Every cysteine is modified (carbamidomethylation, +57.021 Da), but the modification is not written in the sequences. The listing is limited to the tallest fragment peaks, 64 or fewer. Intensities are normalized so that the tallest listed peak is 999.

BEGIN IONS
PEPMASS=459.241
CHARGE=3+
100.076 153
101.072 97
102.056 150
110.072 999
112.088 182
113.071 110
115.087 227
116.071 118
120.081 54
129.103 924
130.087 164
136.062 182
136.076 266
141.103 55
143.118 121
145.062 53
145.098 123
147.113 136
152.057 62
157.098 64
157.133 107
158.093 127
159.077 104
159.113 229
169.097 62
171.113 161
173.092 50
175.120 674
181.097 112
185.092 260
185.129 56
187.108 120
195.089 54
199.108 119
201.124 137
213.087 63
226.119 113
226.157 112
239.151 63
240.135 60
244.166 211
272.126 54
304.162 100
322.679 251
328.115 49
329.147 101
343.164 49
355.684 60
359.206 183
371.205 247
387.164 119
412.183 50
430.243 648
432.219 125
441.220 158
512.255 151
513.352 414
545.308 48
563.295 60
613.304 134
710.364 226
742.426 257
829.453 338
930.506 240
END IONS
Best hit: VSGTTTSGGDIRPK
Confidence: fairly high
Lower-ranked matches: none
Monoisotopic mass: 1374.7103 Da; Intensity explained: 31%; Bond coverage: 7 of 13; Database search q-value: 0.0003; Precursor neutral mass: 1374.701 Da; Order not fixed by the main ion series: V1-S2, G3-T5, G8-D10, I11-R12
Annotation: 112.088 immonium R-NH3 | 129.103 y1-H2O | 130.087 y1-NH3 | 147.113 y1 | 159.113 a2 | 169.097 b2-H2O | 187.108 b2 | 226.119 b3-H2O | 226.157 y2-H2O | 244.166 y2 | 343.164 internal GGDI | 513.352 y4 | 742.426 y7 | 829.453 y8 | 930.506 y9

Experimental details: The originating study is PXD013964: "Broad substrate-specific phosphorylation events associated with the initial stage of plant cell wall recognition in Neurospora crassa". The sample under study is from Neurospora crassa. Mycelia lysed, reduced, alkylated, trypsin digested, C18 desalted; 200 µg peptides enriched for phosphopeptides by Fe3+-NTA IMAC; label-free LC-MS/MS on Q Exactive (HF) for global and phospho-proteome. Sample details: strain: FGSC 2489; genotype: wild type; medium: Vogel's salts, pre-grown on 2% sucrose; treatment: cellobiose; dose: 0.5%; time: 2 minute. Digestion protease: trypsin.